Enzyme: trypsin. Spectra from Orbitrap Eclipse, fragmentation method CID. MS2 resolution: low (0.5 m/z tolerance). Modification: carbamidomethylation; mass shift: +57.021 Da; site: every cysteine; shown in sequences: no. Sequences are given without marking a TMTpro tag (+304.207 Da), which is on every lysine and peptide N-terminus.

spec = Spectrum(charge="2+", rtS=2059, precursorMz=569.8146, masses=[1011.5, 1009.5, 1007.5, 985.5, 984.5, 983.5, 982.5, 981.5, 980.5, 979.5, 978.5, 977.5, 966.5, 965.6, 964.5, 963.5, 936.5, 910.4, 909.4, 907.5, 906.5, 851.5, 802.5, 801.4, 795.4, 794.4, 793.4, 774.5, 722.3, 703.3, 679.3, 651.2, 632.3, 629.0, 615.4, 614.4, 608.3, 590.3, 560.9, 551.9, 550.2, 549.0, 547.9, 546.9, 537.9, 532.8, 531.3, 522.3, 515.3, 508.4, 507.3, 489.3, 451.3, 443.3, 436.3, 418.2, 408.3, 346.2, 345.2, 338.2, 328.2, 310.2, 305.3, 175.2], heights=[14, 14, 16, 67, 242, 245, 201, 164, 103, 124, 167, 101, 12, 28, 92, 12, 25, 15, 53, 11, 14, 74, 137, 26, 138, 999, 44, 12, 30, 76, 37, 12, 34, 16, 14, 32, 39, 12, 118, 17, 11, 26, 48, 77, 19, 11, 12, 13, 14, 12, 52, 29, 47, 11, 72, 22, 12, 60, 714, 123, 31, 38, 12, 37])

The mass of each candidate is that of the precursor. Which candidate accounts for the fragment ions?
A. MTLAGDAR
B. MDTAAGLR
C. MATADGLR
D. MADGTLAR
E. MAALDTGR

Select C (MATADGLR). For the b and y ions, the match counts are 6 for A, 7 for B, 12 for C, 7 for D and 8 for E.

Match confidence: 99%
Assigned peaks: y1 = 175.2, y3-17 = 328.2, y3 = 345.2, b1 = 436.3, b2-18 = 489.3, b2 = 507.3, b2 13C = 508.4, precursor-18^2 = 560.9, b3 = 608.3, y6-18 = 614.4, y6 = 632.3, b4 = 679.3, y7 = 703.3, b5 = 794.4, b5 13C = 795.4, b6 = 851.5, a7 = 936.5, b7 = 964.5, b7 13C = 965.6